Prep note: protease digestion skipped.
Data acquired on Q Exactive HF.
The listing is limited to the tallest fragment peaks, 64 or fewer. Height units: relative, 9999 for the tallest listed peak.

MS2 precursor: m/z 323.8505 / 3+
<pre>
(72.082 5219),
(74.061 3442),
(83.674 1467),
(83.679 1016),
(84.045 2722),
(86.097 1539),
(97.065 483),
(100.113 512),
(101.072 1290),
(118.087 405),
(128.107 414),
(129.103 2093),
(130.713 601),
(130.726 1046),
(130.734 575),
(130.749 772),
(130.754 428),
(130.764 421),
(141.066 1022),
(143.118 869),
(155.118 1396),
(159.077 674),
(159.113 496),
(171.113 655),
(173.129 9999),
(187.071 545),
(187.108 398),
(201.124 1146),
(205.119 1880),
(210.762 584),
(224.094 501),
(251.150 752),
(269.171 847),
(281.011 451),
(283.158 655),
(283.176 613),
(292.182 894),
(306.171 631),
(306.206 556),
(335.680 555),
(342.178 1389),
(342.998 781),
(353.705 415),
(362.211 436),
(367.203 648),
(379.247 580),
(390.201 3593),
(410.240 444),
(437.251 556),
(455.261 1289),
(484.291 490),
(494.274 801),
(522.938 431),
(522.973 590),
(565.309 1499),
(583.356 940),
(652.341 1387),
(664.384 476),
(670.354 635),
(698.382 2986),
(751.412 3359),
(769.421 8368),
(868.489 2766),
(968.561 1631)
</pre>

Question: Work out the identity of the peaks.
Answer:
- imm. V, 72.082
- a1, 74.061
- imm. L/I, 86.097
- y1, 118.087
- internal VA-28, 143.118
- internal AD-28, 159.077
- internal VA, 171.113
- a2, 173.129
- internal AD, 187.071
- y2-18, 187.108
- b2, 201.124
- y2, 205.119
- internal IH, 251.150
- y5-18^2+, 283.176
- y5^2+, 292.182
- b6-17^2+, 306.171
- y3, 342.178
- internal KIH, 379.247
- y4-18, 437.251
- y4, 455.261
- internal DKIH, 494.274
- y5, 583.356
- y6, 698.382
- y7-18, 751.412
- y7, 769.421
- y8, 868.489

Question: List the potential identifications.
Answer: TVADKIHSV (very high, 99%)

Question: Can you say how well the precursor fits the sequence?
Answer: Against the calculated m/z of 323.8503, the error is +0.6 ppm.

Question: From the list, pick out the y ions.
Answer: y1, y2, y3, y4, y5, y6, y7 and y8.

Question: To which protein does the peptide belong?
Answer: Dual specificity protein phosphatase 14 (DUSP14, O95147), residues 92 to 100.

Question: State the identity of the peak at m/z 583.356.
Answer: m/z 583.356 corresponds to y5, i.e. the last 5 residues (KIHSV), charge 1+.